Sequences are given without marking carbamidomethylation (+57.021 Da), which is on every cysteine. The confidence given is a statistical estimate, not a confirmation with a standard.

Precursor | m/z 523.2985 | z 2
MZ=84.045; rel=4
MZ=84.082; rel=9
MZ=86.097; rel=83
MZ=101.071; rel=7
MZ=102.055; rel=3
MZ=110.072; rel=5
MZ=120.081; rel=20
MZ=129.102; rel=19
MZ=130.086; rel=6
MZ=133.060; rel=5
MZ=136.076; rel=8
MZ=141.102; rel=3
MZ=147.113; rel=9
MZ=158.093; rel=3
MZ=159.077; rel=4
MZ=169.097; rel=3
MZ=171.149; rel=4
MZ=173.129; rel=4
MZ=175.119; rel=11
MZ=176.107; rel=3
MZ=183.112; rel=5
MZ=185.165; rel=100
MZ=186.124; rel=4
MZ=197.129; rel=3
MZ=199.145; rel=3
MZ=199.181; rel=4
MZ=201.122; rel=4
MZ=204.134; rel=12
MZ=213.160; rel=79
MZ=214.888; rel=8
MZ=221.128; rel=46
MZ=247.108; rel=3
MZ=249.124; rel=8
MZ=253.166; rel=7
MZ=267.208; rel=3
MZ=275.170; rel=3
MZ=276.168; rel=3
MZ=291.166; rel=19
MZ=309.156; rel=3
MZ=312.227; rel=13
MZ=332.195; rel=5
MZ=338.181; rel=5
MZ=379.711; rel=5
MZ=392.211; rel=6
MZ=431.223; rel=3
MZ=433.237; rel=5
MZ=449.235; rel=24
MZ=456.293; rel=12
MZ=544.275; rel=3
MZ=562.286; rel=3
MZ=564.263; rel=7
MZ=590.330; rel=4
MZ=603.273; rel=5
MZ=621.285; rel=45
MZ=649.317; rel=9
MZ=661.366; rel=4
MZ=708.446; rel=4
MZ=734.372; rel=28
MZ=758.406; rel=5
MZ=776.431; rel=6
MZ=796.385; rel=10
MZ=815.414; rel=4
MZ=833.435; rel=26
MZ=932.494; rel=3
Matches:
1. IVVLGDGTSGK, 99%
Chemical formula: C45H80N12O16; Calculated mass: 1044.5815 Da; Bond coverage: 9 of 10
Ion assignments: 185.17 (a2) | 86.10 (immonium L/I) | 213.16 (b2) | 621.29 (y7) | 734.37 (y8) | 833.44 (y9) | 449.24 (y5) | 129.10 (y1-H2O) | 291.17 (y3) | 312.23 (b3) | 204.13 (y2) | 147.11 (y1) | 84.08 (immonium K-NH3) | 564.26 (y6) | 392.21 (y4) | 130.09 (y1-NH3) | 603.27 (y7-H2O) | 186.12 (y2-H2O) | 171.15 (internal-VV-CO) | 159.08 (internal-GT) | 199.15 (internal-VV) | 431.22 (y5-H2O)

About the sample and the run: Species in the dataset: Bos taurus and Mus musculus. Sample conditions: material: retina serial section; section number: 6. Cleavage enzyme: trypsin. Mass spectrometer Q Exactive HF, fragmentation HCD.